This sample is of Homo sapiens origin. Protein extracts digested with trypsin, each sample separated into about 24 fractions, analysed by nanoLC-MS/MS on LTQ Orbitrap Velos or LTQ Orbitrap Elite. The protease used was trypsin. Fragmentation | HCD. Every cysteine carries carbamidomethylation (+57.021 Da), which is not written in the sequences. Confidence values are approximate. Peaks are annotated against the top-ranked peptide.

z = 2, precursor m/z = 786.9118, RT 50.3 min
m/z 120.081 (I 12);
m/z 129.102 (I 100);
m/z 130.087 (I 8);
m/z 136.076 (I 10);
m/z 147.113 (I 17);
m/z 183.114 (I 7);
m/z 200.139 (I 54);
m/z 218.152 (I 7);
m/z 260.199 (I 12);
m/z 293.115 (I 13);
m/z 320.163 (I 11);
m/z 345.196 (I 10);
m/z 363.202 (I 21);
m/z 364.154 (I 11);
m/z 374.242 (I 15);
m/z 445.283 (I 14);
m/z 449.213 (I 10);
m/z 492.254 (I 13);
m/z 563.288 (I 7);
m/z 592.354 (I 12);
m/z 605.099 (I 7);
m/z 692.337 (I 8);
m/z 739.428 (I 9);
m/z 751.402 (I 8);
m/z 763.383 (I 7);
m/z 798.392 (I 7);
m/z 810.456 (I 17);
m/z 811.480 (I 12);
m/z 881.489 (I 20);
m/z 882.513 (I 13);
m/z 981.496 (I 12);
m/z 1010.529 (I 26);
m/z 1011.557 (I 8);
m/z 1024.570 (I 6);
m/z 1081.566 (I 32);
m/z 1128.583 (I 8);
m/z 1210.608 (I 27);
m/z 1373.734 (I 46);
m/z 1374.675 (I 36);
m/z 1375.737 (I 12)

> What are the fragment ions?
* 147.113 = y1
* 260.199 = y2
* 374.242 = y3
* 445.283 = y4
* 592.354 = y5
* 739.428 = y6
* 810.456 = y7
* 881.489 = y8
* 1010.529 = y9
* 1081.566 = y10
* 1210.608 = y11
* 751.402 = y13++
* 200.139 = b2
* 363.202 = b3
* 492.254 = b4
* 563.288 = b5
* 692.337 = b6
* 129.102 = y1-H2O
* 130.087 = y1-NH3
* 183.114 = b2-NH3
* 345.196 = b3-H2O
* 293.115 = int(YE)
* 364.154 = int(YEA)
* 120.081 = Imm-F
* 136.076 = Imm-Y

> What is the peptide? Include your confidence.
AKYEAEAAFFANLK
Match probability: 90%